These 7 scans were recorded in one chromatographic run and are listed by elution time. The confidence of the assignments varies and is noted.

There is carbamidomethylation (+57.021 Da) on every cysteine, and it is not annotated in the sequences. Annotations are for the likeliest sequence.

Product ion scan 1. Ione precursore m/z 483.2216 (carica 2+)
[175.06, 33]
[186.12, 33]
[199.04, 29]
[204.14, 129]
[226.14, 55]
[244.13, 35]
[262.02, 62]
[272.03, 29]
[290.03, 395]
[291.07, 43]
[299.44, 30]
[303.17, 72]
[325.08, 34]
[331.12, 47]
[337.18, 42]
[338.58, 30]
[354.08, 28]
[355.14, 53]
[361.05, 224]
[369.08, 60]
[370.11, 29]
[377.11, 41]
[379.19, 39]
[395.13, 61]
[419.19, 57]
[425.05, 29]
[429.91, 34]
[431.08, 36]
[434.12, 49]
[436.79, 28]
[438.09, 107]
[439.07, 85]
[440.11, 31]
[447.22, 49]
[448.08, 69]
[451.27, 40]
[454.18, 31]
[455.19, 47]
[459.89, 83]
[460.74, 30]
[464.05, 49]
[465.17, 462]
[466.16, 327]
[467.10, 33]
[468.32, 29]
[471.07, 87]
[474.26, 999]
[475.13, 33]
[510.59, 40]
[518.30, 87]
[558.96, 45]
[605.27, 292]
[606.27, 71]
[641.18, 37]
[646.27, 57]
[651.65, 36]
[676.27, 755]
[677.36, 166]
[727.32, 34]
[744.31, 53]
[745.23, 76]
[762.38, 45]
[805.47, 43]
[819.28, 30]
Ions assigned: {"186.12": "y2-H2O", "204.14": "y2", "262.02": "a2", "272.03": "b2-H2O", "290.03": "b2", "303.17": "y3", "361.05": "b3", "448.08": "b4", "474.26": "prec-H2O 2+", "518.30": "y5", "605.27": "y6", "606.27": "y6 isotope", "646.27": "b6-NH3", "676.27": "y7", "677.36": "y7 isotope", "744.31": "b7-H2O", "745.23": "b7-NH3", "762.38": "b7", "819.28": "b8"}
Match: CEASNTVGK
How sure: 99%

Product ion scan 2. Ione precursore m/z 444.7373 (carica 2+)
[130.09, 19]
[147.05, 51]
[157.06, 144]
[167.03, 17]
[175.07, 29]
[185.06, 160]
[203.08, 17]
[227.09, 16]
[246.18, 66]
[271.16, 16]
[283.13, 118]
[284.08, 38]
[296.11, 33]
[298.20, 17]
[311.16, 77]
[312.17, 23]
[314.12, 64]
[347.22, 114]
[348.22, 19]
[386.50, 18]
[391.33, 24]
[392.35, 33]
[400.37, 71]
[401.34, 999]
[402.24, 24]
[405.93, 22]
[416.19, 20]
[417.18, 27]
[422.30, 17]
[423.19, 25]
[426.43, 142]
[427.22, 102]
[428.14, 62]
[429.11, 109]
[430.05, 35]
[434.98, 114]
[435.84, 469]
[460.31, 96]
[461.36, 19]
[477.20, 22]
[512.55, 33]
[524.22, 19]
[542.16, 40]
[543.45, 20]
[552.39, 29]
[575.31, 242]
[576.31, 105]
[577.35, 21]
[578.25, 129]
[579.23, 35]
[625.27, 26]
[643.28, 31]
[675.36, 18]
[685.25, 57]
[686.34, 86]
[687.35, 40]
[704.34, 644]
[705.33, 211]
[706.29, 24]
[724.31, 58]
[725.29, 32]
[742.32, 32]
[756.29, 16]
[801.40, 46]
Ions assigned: {"147.05": "y1", "157.06": "a2", "185.06": "b2", "246.18": "y2", "296.11": "b3-H2O", "314.12": "b3", "347.22": "y3", "401.34": "y7 2+", "429.11": "b4", "430.05": "b4 isotope", "435.84": "prec-H2O 2+", "460.31": "y4", "461.36": "y4 isotope", "524.22": "b5-H2O", "542.16": "b5", "575.31": "y5", "576.31": "y5 isotope", "625.27": "b6-H2O", "643.28": "b6", "686.34": "y6-H2O", "704.34": "y6", "705.33": "y6 isotope", "724.31": "b7-H2O", "725.29": "b7-H2O isotope", "742.32": "b7", "801.40": "y7"}
Match: SPEDLTVK
How sure: 99%

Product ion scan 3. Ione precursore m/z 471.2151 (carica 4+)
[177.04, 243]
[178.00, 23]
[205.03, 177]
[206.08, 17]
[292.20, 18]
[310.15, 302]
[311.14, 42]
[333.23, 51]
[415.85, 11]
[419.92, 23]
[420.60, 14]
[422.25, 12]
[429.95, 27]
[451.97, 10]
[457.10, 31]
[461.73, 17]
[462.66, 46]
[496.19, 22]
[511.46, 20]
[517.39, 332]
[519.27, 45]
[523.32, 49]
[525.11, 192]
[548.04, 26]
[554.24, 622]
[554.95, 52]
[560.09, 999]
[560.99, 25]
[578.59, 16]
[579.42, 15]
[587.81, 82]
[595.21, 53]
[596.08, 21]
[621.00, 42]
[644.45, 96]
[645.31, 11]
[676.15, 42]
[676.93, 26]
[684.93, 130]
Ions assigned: {"177.04": "a2", "205.03": "b2", "310.15": "y2", "333.23": "b3", "462.66": "b8 2+", "496.19": "b4", "517.39": "y13 3+", "523.32": "y9 2+", "525.11": "b14 3+", "560.09": "y14 3+", "587.81": "y10 2+", "595.21": "b5", "596.08": "b5 isotope", "644.45": "y11 2+", "684.93": "y12-H2O 2+"}
Match: GFQYVLESDHHSGDYK
How sure: 99%

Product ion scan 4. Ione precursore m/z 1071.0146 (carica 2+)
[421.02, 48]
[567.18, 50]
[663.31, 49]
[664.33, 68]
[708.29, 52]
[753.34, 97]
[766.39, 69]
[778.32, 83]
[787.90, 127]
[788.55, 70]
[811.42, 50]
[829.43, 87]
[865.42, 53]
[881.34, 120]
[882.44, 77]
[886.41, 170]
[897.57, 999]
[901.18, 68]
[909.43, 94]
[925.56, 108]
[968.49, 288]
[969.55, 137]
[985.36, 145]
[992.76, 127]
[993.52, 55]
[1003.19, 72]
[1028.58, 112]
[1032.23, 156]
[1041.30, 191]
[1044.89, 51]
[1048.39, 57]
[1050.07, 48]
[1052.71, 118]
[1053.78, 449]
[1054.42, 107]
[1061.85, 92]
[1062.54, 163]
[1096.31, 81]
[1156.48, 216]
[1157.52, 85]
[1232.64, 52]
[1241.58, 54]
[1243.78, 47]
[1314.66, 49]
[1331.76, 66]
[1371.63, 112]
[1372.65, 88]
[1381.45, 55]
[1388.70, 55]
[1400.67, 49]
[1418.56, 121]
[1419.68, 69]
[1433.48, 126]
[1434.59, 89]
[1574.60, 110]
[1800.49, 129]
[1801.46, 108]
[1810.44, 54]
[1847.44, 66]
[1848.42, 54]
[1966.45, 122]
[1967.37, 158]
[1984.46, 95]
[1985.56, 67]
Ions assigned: {"421.02": "b3-NH3", "567.18": "b4", "753.34": "b5", "787.90": "y13 2+", "881.34": "b7", "882.44": "b7 isotope", "909.43": "y15 2+", "968.49": "y8-NH3", "969.55": "y8-NH3 isotope", "985.36": "y8", "1028.58": "b8", "1061.85": "prec-H2O 2+", "1156.48": "b9", "1157.52": "b9 isotope", "1243.78": "y10-NH3", "1314.66": "y11-NH3", "1331.76": "y11", "1371.63": "y12-NH3", "1372.65": "y12-NH3 isotope", "1381.45": "b11", "1388.70": "y12", "1574.60": "y13"}
Match: HWNEWGAFQPQMQAVRR
How sure: 99%

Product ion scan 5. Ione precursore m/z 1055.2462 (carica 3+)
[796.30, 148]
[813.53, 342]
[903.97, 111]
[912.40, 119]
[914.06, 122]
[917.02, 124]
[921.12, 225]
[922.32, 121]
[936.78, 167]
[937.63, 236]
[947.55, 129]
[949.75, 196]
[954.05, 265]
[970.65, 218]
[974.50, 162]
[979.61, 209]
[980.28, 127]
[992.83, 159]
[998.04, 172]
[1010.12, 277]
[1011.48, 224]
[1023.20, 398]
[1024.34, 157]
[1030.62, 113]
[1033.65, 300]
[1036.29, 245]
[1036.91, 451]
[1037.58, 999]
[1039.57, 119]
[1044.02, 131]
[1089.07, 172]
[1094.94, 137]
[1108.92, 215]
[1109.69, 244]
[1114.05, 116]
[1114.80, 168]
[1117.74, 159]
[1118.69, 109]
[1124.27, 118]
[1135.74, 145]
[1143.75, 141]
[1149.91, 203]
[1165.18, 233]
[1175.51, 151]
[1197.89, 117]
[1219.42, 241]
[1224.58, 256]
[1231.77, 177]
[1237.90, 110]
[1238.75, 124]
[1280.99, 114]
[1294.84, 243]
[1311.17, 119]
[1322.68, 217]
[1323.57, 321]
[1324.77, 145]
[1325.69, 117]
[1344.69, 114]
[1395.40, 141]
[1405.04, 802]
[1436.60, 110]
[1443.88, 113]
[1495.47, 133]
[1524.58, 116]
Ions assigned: {"796.30": "b14 2+", "921.12": "b16 2+", "937.63": "y8", "954.05": "y17 2+", "970.65": "b17 2+", "1030.62": "b9", "1114.05": "b20 2+", "1124.27": "y20 2+", "1143.75": "b10", "1149.91": "b21 2+", "1224.58": "y11", "1323.57": "y12", "1405.04": "y25 2+", "1436.60": "y13", "1495.47": "b27 2+"}
Match: INKPIHTIILNPHVHLVGDDAACIAYIR
How sure: 90%

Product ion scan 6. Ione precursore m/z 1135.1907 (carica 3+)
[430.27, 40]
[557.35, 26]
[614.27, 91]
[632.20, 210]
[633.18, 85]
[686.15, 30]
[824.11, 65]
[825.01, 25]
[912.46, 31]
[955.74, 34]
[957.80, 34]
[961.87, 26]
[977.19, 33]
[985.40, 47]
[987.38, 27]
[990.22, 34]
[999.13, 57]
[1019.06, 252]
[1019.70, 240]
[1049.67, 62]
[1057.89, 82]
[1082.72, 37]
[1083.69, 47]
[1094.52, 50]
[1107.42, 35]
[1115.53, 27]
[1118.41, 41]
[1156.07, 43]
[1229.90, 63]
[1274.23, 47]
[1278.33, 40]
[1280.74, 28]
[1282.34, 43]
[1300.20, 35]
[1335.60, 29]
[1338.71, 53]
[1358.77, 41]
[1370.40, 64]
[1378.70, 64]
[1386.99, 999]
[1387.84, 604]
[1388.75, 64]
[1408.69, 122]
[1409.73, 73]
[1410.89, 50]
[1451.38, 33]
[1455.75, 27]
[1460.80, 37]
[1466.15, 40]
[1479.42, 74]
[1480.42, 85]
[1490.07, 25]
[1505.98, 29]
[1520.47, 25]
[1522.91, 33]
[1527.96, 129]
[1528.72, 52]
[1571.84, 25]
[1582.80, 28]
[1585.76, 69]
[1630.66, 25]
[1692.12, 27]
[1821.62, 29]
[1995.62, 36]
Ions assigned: -
Match: unassigned

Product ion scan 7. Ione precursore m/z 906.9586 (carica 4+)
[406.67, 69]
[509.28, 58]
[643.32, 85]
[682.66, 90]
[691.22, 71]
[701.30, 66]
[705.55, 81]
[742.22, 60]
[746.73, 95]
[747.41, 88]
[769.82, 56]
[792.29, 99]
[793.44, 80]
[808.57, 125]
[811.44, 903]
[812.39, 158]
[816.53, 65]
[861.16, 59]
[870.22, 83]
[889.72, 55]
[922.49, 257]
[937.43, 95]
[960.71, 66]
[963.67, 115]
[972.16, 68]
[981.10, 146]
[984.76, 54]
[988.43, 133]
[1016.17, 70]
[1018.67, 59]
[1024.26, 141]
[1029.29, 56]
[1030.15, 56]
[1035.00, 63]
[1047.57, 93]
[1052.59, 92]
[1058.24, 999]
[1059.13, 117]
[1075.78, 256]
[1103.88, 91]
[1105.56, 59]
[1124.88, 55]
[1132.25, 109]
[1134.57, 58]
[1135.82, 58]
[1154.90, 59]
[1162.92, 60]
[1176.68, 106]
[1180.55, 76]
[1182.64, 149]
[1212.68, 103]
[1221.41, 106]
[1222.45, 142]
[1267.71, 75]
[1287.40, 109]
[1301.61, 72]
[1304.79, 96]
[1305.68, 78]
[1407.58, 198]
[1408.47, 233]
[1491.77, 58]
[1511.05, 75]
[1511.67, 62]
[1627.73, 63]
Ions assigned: {"643.32": "y6", "682.66": "b12 2+", "792.29": "b7", "811.44": "y8", "812.39": "y8 isotope", "870.22": "y16 2+", "922.49": "y9-NH3", "1052.59": "y10", "1058.24": "y19 2+", "1212.68": "b21-H2O 2+", "1221.41": "b21 2+", "1287.40": "b22 2+", "1407.58": "b24 2+", "1491.77": "b26 2+", "1511.67": "y14-H2O"}
Match: KLGDNTYPFLLTFPDYLPCSVMLQPAPQDVGK
How sure: 90%

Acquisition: Sample from Rattus norvegicus. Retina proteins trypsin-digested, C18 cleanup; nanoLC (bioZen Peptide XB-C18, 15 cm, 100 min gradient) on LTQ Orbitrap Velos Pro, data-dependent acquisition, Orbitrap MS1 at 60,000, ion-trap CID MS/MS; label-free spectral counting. Recorded for this sample: strain: Brown Norway; material: retina. Proteolysis was carried out with trypsin. Measurements were performed with LTQ Orbitrap Velos as the instrument. Expect fragment mass errors of up to 0.5 m/z.